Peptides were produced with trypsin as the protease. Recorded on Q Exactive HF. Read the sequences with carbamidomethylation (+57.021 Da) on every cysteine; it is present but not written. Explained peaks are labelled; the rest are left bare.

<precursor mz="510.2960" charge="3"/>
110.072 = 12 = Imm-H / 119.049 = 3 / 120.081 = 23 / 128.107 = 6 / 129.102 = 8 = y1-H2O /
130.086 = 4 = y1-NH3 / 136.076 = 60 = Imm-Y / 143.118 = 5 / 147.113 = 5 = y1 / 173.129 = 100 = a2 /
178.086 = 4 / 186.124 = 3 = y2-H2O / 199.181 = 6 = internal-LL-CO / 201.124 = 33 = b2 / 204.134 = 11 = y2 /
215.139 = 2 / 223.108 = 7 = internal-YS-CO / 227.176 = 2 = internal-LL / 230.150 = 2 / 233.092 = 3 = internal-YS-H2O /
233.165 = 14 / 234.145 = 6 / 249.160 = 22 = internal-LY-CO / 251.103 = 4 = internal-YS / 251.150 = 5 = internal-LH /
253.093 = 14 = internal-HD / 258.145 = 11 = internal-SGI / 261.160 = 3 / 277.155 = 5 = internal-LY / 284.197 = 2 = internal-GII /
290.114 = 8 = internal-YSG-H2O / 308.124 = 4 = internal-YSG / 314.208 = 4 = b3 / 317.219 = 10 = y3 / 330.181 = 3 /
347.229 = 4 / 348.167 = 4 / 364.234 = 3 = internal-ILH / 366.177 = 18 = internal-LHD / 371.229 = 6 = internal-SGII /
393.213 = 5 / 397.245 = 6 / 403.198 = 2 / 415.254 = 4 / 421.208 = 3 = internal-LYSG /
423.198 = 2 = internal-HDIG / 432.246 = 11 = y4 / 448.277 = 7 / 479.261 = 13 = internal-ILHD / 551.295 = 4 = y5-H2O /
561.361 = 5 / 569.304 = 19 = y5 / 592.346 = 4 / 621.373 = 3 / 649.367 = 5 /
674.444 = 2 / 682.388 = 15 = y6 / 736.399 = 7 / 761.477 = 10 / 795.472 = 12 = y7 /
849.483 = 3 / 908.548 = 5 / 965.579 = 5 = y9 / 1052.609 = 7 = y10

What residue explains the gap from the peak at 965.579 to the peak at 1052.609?
A gap of 87.030 fits serine (S), residue mass 87.032.

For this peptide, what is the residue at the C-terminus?
Lysine, symbol K.

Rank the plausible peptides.
SLLYSGIILHDIGK
Estimated confidence: firm
Alternative assignments: none found

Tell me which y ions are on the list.
y1, y2, y3, y4, y5, y6, y7, y9 and y10.